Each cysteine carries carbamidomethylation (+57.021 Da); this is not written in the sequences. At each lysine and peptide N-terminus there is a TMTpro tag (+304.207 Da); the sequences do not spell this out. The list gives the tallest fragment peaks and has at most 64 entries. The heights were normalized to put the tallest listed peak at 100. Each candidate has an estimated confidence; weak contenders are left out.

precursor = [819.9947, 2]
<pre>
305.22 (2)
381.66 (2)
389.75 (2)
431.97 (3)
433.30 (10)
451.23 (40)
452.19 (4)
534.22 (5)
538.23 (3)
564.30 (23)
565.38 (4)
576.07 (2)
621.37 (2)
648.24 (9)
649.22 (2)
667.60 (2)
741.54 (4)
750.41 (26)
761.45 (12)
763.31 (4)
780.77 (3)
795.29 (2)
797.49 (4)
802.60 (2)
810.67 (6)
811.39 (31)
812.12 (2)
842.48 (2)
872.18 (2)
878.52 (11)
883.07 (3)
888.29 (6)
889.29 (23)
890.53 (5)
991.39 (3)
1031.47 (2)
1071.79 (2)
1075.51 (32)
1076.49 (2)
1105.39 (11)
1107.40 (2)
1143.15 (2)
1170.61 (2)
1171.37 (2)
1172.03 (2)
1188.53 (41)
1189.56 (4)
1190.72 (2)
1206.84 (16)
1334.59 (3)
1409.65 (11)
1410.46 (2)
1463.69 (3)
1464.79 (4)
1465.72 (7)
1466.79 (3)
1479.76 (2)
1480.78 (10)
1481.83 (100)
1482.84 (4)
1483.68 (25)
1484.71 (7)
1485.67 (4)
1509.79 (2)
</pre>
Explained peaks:
451.23: y1 +K
564.30: y2 +I
750.41: y3 +W
878.52: y4 +Q
991.39: y5 +L
1105.39: y6 +N
1206.84: y7 +T
534.22: b2 +QT
648.24: b3 +N
761.45: b4 +L
889.29: b5 +Q
1075.51: b6 +W
1188.53: b7 +I
1170.61: b7-H2O
433.30: b1 or y1-H2O
811.39: precursor-H2O++
452.19: y1 13C
565.38: y2 13C
649.22: b3 13C
1076.49: b6 13C
Candidate: QTNLQWIK
Reliability: 99%
Lower-ranked matches: none close
Modified residues: only the fixed ones
Elemental formula: C63[13C]14H125N15[15N]4O19
Calculated mass: 1637.9750 Da
Error: -0.1 ppm
Cleavages seen: 7 of 7
Protein match: Dystrophin (DMD, P11532)
Position in protein: 2297-2304
Observed mass: 1637.975 Da

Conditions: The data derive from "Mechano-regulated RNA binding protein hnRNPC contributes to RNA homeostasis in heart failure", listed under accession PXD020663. Sample origin: Homo sapiens. enzyme=trypsin. Instrument: Orbitrap Fusion Lumos (fragmentation by CID). Expect fragment mass errors of up to 0.5 m/z.